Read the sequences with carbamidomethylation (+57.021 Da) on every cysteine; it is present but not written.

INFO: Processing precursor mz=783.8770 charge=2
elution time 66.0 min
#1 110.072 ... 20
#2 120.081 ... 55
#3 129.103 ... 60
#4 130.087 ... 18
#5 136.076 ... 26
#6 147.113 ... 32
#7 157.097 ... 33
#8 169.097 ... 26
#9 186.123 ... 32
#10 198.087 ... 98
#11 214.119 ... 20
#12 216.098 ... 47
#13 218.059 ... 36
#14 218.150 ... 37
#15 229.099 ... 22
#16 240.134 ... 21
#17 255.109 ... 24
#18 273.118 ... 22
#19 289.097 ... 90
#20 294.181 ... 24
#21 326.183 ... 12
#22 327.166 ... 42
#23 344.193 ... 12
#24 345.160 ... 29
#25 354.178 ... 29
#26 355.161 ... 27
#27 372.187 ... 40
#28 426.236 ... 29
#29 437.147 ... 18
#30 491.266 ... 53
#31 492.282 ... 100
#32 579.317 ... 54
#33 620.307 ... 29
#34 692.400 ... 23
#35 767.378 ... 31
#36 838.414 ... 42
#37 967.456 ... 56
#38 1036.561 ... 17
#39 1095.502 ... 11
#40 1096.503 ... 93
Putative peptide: VGTNVEEAFQ[Deamidated]CIAK
Reliability: very high
Not ruled out: n/a
Formula: C67H107N17O24S | Mass error: -0.1 ppm | Intensity explained: 64% | Cleavages seen: 10 of 13 | Precursor neutral mass: 1565.739 Da
Fragment matches:
#1 110.072 ... 20 (unknown)
#2 120.081 ... 55 (Imm-F)
#3 129.103 ... 60 (a2)
#4 130.087 ... 18 (y1-NH3)
#5 136.076 ... 26 (unknown)
#6 147.113 ... 32 (y1)
#7 157.097 ... 33 (b2)
#8 169.097 ... 26 (unknown)
#9 186.123 ... 32 (int(NV-CO))
#10 198.087 ... 98 (int(TN-H2O))
#11 214.119 ... 20 (int(NV))
#12 216.098 ... 47 (int(TN))
#13 218.059 ... 36 (unknown)
#14 218.150 ... 37 (y2)
#15 229.099 ... 22 (unknown)
#16 240.134 ... 21 (b3-H2O)
#17 255.109 ... 24 (int(GTN-H2O))
#18 273.118 ... 22 (int(GTN))
#19 289.097 ... 90 (unknown)
#20 294.181 ... 24 (unknown)
#21 326.183 ... 12 (unknown)
#22 327.166 ... 42 (unknown)
#23 344.193 ... 12 (a4)
#24 345.160 ... 29 (int(CIA))
#25 354.178 ... 29 (b4-H2O)
#26 355.161 ... 27 (b4-NH3)
#27 372.187 ... 40 (b4)
#28 426.236 ... 29 (unknown)
#29 437.147 ... 18 (int(FQ[Deamidated]C))
#30 491.266 ... 53 (y4)
#31 492.282 ... 100 (unknown)
#32 579.317 ... 54 (unknown)
#33 620.307 ... 29 (y5)
#34 692.400 ... 23 (unknown)
#35 767.378 ... 31 (y6)
#36 838.414 ... 42 (y7)
#37 967.456 ... 56 (y8)
#38 1036.561 ... 17 (unknown)
#39 1095.502 ... 11 (unknown)
#40 1096.503 ... 93 (y9)

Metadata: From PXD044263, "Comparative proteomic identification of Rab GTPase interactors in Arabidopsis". Sample species: Arabidopsis thaliana. Digest: trypsin. For these measurements the instrument was Q Exactive.